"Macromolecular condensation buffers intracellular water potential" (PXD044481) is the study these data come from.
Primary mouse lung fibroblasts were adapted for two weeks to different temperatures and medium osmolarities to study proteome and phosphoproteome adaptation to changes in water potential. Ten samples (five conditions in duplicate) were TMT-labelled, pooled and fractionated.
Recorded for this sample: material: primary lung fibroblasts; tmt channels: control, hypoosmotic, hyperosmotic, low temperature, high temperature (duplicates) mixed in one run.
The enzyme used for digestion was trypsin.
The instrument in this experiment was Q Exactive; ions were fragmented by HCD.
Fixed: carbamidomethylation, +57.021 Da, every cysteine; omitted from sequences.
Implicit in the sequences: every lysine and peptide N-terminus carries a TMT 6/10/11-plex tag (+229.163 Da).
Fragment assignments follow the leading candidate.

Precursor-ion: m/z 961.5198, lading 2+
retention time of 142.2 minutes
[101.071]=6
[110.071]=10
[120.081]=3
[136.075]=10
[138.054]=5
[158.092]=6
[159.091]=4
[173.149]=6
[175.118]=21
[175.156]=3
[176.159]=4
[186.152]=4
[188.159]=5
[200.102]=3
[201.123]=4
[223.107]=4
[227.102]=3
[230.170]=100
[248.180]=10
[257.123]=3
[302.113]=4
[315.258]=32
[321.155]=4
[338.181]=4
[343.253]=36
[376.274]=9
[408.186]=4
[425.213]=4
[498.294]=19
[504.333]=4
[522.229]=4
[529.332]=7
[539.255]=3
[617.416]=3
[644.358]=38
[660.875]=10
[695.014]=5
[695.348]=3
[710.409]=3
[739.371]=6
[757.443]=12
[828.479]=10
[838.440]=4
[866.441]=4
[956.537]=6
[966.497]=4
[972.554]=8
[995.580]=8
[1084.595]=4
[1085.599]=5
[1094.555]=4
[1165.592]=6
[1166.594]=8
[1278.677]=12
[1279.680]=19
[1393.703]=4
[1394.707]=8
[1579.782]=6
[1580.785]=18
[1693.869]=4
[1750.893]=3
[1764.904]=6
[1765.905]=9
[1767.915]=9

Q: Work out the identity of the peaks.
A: 230.170 = whole tag, 644.358 = b3, 343.253 = b1, 315.258 = a1, 175.118 = y1, 1279.680 = y11 M+1, 1278.677 = y11, 757.443 = b4, 828.479 = b5, 136.075 = Imm-Y, 1166.594 = y10 M+1, 529.332 = b2, 956.537 = b6, 101.071 = Imm-Q, 1165.592 = y10, 739.371 = y6, 158.092 = y1-NH3, 1579.782 = y13, 1085.599 = b7 M+1, 338.181 = y2, 1084.595 = b7, 522.229 = y4-NH3, 1094.555 = y9, 425.213 = y3, 838.440 = y7, 159.091 = Imm-W, 321.155 = y2-NH3, 302.113 = internal-WD, 1393.703 = y12, 408.186 = y3-NH3, 201.123 = internal-SL, 966.497 = y8, 200.102 = internal-AQ, 257.123 = internal-QQ, 539.255 = y4

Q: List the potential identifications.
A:
  IWDLAQQVSLNSYR	confident, 99%

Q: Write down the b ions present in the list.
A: b1, b2, b3, b4, b5, b6 and b7.